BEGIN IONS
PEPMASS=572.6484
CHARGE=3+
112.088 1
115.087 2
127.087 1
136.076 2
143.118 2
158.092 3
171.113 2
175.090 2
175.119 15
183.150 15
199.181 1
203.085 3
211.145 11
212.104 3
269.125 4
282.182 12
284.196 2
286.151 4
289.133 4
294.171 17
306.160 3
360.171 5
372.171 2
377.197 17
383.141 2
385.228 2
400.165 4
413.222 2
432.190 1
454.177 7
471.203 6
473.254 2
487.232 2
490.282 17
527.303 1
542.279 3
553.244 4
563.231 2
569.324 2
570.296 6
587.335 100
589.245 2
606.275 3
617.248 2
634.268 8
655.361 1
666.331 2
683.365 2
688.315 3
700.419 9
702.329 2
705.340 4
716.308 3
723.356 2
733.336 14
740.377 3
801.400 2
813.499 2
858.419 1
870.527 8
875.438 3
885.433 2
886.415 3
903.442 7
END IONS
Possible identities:
1. YPNGMAVLGLLPLAMR, 99%
Formula: C78H130N20O19S2; Theoretical neutral mass: 1714.9263 Da; Matched intensity: 83%; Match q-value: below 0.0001; Protein match: Sulfate adenylyltransferase (cys-11, Q7SE75); Position in protein: 251-266
Annotation:
112.088	imm(R-NH3)
136.076	imm(Y)
143.118	internal AV-CO
158.092	y1-NH3
171.113	internal AV
175.090	internal MA-CO
175.119	y1
183.150	internal LP-CO
203.085	internal MA
211.145	internal LP
212.104	internal PN
269.125	internal PNG
282.182	internal PLA
284.196	internal AVL
289.133	y2-NH3
294.171	y5^2+
306.160	y2
360.171	y3-NH3
377.197	y3
400.165	internal PNGM
413.222	internal PLAM
432.190	b4
471.203	internal PNGMA
473.254	y4-NH3
490.282	y4
563.231	b5
587.335	y5
606.275	a6
634.268	b6
700.419	y6
705.340	a7
716.308	b7-NH3
733.336	b7
813.499	y7
870.527	y8
885.433	b9-H2O
886.415	b9-NH3
903.442	b9

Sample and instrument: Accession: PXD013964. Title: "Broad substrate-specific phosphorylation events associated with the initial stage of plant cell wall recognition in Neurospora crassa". Sampled organism(s): Neurospora crassa. Recorded for this sample: strain: FGSC 2489; genotype: wild type; medium: Vogel's salts, pre-grown on 2% sucrose; treatment: cellobiose; dose: 0.5%; time: 2 minute. The protease here was trypsin. Spectra from Q Exactive.